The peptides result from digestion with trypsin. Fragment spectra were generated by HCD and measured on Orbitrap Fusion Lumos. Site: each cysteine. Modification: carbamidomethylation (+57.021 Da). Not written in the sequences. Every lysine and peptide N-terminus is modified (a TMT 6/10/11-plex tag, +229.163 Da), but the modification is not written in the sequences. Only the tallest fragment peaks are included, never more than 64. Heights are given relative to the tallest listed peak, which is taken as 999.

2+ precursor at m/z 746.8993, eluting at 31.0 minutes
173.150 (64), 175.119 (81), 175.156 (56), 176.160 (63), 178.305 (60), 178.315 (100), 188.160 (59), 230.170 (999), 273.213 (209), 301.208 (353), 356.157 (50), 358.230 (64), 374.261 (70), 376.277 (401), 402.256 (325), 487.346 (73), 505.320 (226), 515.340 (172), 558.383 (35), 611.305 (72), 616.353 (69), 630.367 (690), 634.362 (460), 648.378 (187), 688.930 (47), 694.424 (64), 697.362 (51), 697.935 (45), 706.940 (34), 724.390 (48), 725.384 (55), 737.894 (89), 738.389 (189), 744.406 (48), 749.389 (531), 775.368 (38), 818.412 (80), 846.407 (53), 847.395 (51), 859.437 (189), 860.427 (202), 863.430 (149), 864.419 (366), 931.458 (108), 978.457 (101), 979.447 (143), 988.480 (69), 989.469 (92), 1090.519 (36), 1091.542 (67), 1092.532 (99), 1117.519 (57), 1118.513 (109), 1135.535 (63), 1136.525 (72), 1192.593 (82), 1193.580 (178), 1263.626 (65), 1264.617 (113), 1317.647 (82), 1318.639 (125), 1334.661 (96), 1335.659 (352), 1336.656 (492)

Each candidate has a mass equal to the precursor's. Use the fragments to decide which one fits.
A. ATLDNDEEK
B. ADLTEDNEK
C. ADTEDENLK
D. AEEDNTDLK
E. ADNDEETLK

Option A, ATLDNDEEK. How many b and y ions match? 16 for A, 8 for B, 4 for C, 4 for D and 4 for E.

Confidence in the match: 99%
Annotated peaks: {"230.170": "cleaved tag", "273.213": "a1", "301.208": "b1", "374.261": "a2", "376.277": "y1", "402.256": "b2", "487.346": "a3", "505.320": "y2", "515.340": "b3", "616.353": "y3-H2O", "630.367": "b4", "634.362": "y3", "737.894": "precursor-H2O++", "738.389": "precursor-NH3++", "744.406": "b5", "749.389": "y4", "846.407": "y5-NH3", "859.437": "b6", "863.430": "y5", "978.457": "y6", "988.480": "b7", "1091.542": "y7", "1117.519": "b8", "1192.593": "y8"}